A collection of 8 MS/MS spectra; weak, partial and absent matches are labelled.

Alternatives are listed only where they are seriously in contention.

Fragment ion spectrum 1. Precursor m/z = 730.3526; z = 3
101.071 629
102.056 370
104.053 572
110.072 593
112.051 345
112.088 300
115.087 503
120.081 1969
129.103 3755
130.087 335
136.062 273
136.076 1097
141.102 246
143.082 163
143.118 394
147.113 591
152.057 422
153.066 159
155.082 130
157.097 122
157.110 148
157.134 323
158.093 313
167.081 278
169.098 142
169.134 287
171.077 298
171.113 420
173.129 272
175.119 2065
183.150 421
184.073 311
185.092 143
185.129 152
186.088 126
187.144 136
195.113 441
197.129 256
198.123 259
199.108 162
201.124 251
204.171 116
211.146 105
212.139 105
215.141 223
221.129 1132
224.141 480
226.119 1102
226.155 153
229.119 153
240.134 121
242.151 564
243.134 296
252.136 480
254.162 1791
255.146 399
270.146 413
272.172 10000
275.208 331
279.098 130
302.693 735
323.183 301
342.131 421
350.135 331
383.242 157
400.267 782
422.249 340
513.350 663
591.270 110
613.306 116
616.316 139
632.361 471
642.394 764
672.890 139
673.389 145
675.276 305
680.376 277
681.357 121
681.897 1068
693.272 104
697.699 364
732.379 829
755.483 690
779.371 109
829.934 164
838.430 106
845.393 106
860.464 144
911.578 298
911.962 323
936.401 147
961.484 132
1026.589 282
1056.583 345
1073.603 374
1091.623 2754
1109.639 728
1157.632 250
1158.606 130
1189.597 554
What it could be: {"S[Phospho]TVYDALQDKDIQEEVKK": "uncertain, 45%", "ST[Phospho]VYDALQDKDIQEEVKK": "outside chance, 30%", "STVY[Phospho]DALQDKDIQEEVKK": "outside chance, 10%"}
Protein's organism: Neurospora crassa
Ions assigned, assuming the first: 101.071 = Q immonium, 102.056 = E immonium, 129.103 = y1-H2O, 130.087 = y1-NH3, 136.076 = Y immonium, 147.113 = y1, 171.077 = b2-H3PO4, 270.146 = b3-H3PO4, 275.208 = y2, 632.361 = y5, 697.699 = precursor-H3PO4^3+, 829.934 = y14^2+

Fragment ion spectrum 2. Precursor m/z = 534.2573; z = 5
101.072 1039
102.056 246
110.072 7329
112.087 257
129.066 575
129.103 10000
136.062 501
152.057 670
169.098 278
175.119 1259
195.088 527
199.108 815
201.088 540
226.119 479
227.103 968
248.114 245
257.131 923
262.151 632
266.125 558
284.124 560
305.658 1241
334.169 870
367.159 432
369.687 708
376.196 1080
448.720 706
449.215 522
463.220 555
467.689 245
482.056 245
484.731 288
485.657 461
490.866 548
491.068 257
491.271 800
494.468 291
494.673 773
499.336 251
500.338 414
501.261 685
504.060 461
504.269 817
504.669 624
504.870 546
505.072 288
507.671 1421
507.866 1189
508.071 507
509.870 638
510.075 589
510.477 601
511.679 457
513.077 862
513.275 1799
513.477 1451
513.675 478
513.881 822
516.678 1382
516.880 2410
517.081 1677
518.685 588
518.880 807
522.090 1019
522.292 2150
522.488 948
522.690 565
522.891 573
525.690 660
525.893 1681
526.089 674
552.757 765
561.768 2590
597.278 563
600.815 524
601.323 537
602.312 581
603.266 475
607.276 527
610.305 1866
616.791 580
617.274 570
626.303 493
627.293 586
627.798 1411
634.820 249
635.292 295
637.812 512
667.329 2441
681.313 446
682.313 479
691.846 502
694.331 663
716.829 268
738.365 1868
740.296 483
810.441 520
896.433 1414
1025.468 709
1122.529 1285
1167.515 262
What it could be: {"IKEAVHSDNSAQHGAPEGTAGPHNSR": "probable, 90%"}
Molecular formula: C109H171N39O40; Bonds covered: 11 of 25; Protein's organism: Neurospora crassa
Ions assigned: 101.072 = Q immonium, 102.056 = E immonium, 110.072 = H immonium, 112.087 = R-NH3 immonium, 175.119 = y1, 226.119 = int GAP, 257.131 = y4^2+, 262.151 = y2, 266.125 = int HGA, 284.124 = int PEG, 305.658 = y5^2+, 334.169 = y6^2+, 369.687 = y7^2+, 376.196 = y3, 448.720 = y9^2+, 463.220 = y14^3+, 552.757 = y11-H2O^2+, 561.768 = y11^2+, 610.305 = y5, 616.791 = y13-H2O^2+, 667.329 = y6, 694.331 = y14^2+, 738.365 = y7, 896.433 = y9, 1025.468 = y10, 1122.529 = y11

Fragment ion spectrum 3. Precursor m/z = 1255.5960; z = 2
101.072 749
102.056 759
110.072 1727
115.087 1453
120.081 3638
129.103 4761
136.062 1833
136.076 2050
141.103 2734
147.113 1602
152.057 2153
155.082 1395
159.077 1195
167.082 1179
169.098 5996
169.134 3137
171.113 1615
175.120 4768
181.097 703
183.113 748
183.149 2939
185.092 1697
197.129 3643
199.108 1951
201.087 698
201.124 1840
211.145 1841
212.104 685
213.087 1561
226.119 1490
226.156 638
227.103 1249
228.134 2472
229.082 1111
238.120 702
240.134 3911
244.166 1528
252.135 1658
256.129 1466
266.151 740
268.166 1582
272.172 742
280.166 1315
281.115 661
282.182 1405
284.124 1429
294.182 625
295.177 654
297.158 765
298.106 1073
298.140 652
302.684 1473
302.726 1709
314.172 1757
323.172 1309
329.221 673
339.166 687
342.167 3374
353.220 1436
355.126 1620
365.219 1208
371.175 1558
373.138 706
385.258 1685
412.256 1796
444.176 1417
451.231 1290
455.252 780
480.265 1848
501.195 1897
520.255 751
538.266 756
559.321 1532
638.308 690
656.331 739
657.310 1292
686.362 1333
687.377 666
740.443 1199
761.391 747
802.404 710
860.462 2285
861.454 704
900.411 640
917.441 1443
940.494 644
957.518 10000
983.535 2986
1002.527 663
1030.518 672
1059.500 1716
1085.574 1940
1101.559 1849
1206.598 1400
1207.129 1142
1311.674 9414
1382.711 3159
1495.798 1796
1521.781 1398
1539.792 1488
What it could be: {"KTVT[Phospho]FNEDLAPEQPPSGSFPIR": "probable, 90%", "KT[Phospho]VTFNEDLAPEQPPSGSFPIR": "outside chance, 10%"}
Molecular formula: C109H169N28O38P; Bonds covered: 10 of 21; Protein's organism: Neurospora crassa
Ions assigned, assuming the first: 101.072 = Q immonium, 102.056 = E immonium, 120.081 = F immonium, 175.120 = y1, 282.182 = int LAP, 298.140 = int APE, 323.172 = int QPP, 329.221 = b3, 339.166 = int PPSG, 385.258 = y3, 412.256 = b4-H3PO4, 559.321 = b5-H3PO4, 656.331 = y12^2+, 657.310 = b5, 802.404 = b7-H3PO4, 860.462 = y8, 917.441 = b8-H3PO4, 940.494 = y9-NH3, 957.518 = y9, 1030.518 = b9-H3PO4, 1085.574 = y10, 1101.559 = b10-H3PO4, 1311.674 = y12, 1382.711 = y13, 1495.798 = y14

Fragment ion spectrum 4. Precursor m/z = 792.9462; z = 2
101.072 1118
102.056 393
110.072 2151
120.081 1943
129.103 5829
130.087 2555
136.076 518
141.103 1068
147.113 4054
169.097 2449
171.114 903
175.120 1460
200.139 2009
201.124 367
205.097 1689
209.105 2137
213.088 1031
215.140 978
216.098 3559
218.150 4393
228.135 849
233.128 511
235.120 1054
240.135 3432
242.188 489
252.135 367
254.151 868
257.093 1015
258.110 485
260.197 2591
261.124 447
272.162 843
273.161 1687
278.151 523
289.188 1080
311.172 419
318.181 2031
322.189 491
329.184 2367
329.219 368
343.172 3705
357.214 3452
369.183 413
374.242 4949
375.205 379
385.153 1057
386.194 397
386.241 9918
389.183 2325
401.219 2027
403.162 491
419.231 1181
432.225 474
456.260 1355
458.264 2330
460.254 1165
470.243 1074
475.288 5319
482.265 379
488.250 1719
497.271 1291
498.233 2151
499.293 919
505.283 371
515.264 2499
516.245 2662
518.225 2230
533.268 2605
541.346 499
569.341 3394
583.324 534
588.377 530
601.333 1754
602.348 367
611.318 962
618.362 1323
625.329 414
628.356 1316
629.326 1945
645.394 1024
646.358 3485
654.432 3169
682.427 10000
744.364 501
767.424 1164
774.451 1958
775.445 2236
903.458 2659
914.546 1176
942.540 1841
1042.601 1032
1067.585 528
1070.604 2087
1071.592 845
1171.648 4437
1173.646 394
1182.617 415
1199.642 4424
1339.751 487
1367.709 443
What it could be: {"RADLIIPYQEPAAK": "probable, 90%"}
Molecular formula: C72H117N19O21; Bonds covered: 10 of 13; Protein's organism: Neurospora crassa
Ions assigned: 101.072 = Q immonium, 102.056 = E immonium, 129.103 = y1-H2O, 130.087 = y1-NH3, 136.076 = Y immonium, 147.113 = y1, 200.139 = y2-H2O, 201.124 = y2-NH3, 218.150 = y2, 240.135 = int PAA, 272.162 = y3-NH3, 289.188 = y3, 343.172 = b3, 386.241 = y4, 389.183 = int PYQ, 456.260 = b4, 497.271 = y5-H2O, 518.225 = int PYQE, 541.346 = a5, 569.341 = b5, 625.329 = y6-H2O, 654.432 = a6, 682.427 = b6, 903.458 = y8, 914.546 = a8, 942.540 = b8, 1042.601 = a9, 1070.604 = b9, 1171.648 = a10, 1182.617 = b10-NH3, 1199.642 = b10

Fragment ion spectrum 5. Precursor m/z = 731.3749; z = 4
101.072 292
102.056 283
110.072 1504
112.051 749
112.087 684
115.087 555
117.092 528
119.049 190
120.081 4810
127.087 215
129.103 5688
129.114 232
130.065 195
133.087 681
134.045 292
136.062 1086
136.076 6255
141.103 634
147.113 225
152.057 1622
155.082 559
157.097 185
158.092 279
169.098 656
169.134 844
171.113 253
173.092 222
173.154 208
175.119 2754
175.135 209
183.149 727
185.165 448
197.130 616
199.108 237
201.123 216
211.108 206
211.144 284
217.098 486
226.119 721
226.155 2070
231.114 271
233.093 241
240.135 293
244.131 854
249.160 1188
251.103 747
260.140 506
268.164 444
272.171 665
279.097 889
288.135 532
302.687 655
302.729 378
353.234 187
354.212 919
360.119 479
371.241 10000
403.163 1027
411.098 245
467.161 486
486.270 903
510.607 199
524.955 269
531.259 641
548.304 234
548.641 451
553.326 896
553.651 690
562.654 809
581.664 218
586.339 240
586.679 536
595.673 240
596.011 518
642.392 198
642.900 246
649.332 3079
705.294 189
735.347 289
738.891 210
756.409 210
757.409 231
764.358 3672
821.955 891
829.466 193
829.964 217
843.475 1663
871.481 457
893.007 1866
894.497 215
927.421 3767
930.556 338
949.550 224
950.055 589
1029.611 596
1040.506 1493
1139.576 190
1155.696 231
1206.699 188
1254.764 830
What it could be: {"AS[Phospho]FDKPKPKPKPDGPLVLYDYDPVR": "secure, 99%"}
Molecular formula: C133H205N32O40P; Bonds covered: 8 of 24; Protein's organism: Neurospora crassa
Ions assigned: 112.087 = R-NH3 immonium, 120.081 = F immonium, 127.087 = int GP-CO, 129.114 = R immonium, 136.076 = Y immonium, 155.082 = int GP, 158.092 = y1-NH3, 169.134 = int PV-CO, 175.119 = y1, 183.149 = int PL-CO, 197.130 = int PV, 211.144 = int PL, 226.155 = int KP, 244.131 = int DK, 251.103 = int YD-CO, 268.164 = int GPL, 279.097 = int YD, 288.135 = b3-H3PO4, 354.212 = y3-NH3, 371.241 = y3, 403.163 = b4-H3PO4, 486.270 = y4, 531.259 = b5-H3PO4, 649.332 = y5, 756.409 = b7-H3PO4, 764.358 = y6, 843.475 = b16-H3PO4^2+, 893.007 = b17-H3PO4^2+, 927.421 = y7, 949.550 = b18-H3PO4^2+, 1040.506 = y8, 1139.576 = y9, 1206.699 = b11-H3PO4

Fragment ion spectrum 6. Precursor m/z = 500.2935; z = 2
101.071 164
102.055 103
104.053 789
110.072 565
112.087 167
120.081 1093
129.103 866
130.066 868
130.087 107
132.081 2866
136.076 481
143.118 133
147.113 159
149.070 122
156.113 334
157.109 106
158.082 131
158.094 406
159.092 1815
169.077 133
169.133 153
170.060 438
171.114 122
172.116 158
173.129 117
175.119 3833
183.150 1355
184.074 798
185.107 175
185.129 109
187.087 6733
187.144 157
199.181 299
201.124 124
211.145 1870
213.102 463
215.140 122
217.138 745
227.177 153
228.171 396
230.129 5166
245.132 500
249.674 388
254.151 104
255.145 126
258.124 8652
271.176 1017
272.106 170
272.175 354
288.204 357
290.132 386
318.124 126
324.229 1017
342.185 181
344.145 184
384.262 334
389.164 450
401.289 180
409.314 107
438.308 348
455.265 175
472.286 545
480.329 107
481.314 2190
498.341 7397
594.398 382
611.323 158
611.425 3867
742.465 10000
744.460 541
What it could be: {"AWMLPLLR": "secure, 99%"}
Molecular formula: C48H78N12O9S; Bonds covered: 6 of 7; Protein's organism: Neurospora crassa
Ions assigned: 104.053 = M immonium, 112.087 = R-NH3 immonium, 157.109 = y1-H2O, 158.094 = y1-NH3, 159.092 = W immonium, 175.119 = y1, 183.150 = int LP-CO, 199.181 = int LL-CO, 211.145 = int LP, 217.138 = int ML-CO, 227.177 = int LL, 230.129 = a2, 245.132 = int ML, 249.674 = y4^2+, 258.124 = b2, 271.176 = y2-NH3, 288.204 = y2, 324.229 = int LPL, 342.185 = int MLP, 384.262 = y3-NH3, 389.164 = b3, 401.289 = y3, 480.329 = y4-H2O, 481.314 = y4-NH3, 498.341 = y4, 594.398 = y5-NH3, 611.425 = y5, 742.465 = y6

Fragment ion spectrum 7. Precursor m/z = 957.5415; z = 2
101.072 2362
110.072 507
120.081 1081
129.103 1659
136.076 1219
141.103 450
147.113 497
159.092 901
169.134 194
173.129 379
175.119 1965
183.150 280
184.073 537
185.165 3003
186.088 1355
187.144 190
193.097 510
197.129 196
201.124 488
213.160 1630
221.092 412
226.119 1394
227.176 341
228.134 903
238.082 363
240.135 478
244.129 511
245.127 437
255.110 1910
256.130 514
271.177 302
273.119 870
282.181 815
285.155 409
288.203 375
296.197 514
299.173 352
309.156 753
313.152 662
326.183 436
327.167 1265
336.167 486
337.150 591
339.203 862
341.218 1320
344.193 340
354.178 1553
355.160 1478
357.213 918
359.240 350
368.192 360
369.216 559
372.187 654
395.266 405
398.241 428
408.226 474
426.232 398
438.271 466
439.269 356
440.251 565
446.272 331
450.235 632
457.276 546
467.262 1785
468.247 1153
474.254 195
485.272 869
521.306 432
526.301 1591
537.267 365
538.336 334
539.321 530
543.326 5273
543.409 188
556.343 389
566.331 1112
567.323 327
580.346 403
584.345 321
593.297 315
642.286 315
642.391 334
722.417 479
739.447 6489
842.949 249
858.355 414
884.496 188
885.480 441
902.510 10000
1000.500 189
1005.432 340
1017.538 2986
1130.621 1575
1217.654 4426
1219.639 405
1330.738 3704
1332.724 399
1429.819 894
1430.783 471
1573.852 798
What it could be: {"LVQGSVLSLDYPVPSAIR": "secure, 99%"}
Molecular formula: C87H144N22O26; Bonds covered: 16 of 17; Protein's organism: Neurospora crassa
Ions assigned: 101.072 = Q immonium, 136.076 = Y immonium, 169.134 = int PV-CO, 173.129 = int LS-CO, 175.119 = y1, 185.165 = a2, 186.088 = int QG, 197.129 = int PV, 201.124 = int LS, 213.160 = b2, 226.119 = int GSV-H2O, 228.134 = int VQ, 244.129 = int GSV, 255.110 = int QGS-H2O, 256.130 = int PSA, 271.177 = y2-NH3, 273.119 = int QGS, 285.155 = int VQG, 288.203 = y2, 341.218 = b3, 357.213 = int GSVL, 359.240 = y3, 369.216 = int PSAI, 372.187 = int VQGS, 398.241 = b4, 446.272 = y4, 457.276 = a5, 467.262 = b5-H2O, 468.247 = b5-NH3, 485.272 = b5, 526.301 = y5-NH3, 543.326 = y5, 556.343 = a6, 566.331 = b6-H2O, 584.345 = b6, 642.391 = y6, 722.417 = y7-NH3, 739.447 = y7, 842.949 = y16-NH3^2+, 884.496 = y8-H2O, 885.480 = y8-NH3, 902.510 = y8, 1017.538 = y9, 1130.621 = y10, 1217.654 = y11, 1330.738 = y12, 1573.852 = y15

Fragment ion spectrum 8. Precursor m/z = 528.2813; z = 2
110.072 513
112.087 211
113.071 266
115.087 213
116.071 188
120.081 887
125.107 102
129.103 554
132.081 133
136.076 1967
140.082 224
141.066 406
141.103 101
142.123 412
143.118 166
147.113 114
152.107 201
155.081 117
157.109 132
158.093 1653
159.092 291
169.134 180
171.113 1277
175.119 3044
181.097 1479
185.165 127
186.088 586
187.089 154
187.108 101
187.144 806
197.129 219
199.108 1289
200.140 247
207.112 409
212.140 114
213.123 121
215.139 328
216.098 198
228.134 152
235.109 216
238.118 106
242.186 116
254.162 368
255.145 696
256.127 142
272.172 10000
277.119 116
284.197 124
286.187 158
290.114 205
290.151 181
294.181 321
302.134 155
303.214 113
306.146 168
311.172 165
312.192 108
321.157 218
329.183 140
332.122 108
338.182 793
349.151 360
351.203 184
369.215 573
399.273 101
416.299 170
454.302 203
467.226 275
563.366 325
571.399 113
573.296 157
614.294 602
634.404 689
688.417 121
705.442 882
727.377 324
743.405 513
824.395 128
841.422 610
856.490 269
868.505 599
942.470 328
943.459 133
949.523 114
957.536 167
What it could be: {"LTNLFEYR": "secure, 99%"}
Molecular formula: C49H74N12O14; Bonds covered: 7 of 7; Protein's organism: Neurospora crassa
Ions assigned: 112.087 = R-NH3 immonium, 120.081 = F immonium, 136.076 = Y immonium, 157.109 = y1-H2O, 158.093 = y1-NH3, 175.119 = y1, 187.144 = a2, 197.129 = b2-H2O, 215.139 = b2, 311.172 = b3-H2O, 321.157 = y2-NH3, 329.183 = b3, 338.182 = y2, 467.226 = y3, 614.294 = y4, 727.377 = y5, 824.395 = y6-NH3, 841.422 = y6, 942.470 = y7

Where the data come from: The sample was prepared from Neurospora crassa. Digest: trypsin. Acquired on Q Exactive.